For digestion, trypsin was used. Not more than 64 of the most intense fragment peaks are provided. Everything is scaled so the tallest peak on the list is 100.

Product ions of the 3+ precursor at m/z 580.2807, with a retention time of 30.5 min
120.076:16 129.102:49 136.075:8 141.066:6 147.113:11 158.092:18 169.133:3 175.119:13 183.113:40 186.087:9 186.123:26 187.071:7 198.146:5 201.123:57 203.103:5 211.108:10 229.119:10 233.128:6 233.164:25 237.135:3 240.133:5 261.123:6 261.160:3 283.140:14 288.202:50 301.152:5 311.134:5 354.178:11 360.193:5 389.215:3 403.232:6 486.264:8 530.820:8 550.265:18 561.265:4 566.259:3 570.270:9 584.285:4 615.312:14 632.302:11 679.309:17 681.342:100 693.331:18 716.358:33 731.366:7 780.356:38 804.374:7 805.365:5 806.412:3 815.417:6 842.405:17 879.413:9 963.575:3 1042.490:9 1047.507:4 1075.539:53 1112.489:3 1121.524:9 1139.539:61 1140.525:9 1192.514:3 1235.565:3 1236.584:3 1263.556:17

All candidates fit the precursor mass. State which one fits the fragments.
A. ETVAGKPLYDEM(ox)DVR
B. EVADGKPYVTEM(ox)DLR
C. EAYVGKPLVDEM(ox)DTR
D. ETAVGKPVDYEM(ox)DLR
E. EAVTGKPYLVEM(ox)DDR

EVADGKPYVTEM(ox)DLR, choice B. How many b and y ions does each candidate match? 2 for A, 11 for B, 1 for C, 5 for D and 1 for E.

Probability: 0.99
Identified fragments:
* 175.12 = y1
* 288.20 = y2
* 403.23 = y3
* 550.27 = y4
* 679.31 = y5
* 780.36 = y6
* 879.41 = y7
* 1042.49 = y8
* 1139.54 = y9
* 570.27 = y9++
* 229.12 = b2
* 158.09 = y1-NH3
* 486.26 = y4-CH4SO
* 615.31 = y5-CH4SO
* 716.36 = y6-CH4SO
* 1075.54 = y9-CH4SO
* 1121.52 = y9-H2O
* 561.27 = y9-H2O++
* 211.11 = b2-H2O
* 842.41 = b8-H2O
* 201.12 = a2
* 301.15 = int. DGK
* 360.19 = int. PYV
* 136.08 = immonium Y